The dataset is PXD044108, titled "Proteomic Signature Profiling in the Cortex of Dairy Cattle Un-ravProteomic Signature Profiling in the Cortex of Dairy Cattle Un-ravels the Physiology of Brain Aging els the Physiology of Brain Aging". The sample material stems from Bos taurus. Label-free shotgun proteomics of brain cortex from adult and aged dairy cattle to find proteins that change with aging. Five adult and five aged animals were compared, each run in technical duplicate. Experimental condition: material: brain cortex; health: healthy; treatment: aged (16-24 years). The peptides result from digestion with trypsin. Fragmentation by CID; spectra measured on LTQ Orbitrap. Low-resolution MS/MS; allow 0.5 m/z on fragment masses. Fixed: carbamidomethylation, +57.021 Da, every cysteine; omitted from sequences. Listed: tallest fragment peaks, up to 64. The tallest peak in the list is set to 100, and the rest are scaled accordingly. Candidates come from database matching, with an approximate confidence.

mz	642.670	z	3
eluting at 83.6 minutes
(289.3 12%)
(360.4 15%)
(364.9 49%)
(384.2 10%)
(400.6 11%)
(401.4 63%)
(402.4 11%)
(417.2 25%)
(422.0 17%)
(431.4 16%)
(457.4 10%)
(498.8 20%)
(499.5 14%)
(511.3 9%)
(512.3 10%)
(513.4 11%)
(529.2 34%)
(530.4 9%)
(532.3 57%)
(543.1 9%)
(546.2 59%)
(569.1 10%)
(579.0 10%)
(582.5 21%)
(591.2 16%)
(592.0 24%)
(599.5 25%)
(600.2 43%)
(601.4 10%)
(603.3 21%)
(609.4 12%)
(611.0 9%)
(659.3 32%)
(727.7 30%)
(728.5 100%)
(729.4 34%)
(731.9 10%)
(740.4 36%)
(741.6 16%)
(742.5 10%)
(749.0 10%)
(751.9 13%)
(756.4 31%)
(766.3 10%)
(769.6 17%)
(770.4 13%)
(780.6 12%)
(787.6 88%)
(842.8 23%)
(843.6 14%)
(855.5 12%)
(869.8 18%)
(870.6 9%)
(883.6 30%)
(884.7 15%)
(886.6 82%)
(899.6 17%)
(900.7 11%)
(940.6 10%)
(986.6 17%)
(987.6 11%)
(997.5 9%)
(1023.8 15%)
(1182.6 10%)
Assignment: LKTSPNEGLSGNPVDIER
P(correct): 90%
Other contenders: -
Chemical formula: C81H136N24O30 | Monoisotopic mass: 1924.9854 Da | Bonds covered: 8 of 17 | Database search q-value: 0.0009 | Order not shown by the fragments: L1-S4, P5-E7, G8-L9, P13-V14, I16-R18
Peak assignments:
364.9: y6++
417.2: y3
422.0: y7++
532.3: y4
543.1: b11++
579.0: y11++
600.2: b12++
728.5: y6
729.4: y6 13C
749.0: y14++
899.6: y8
900.7: y8 13C
940.6: b9
986.6: y9
987.6: y9 13C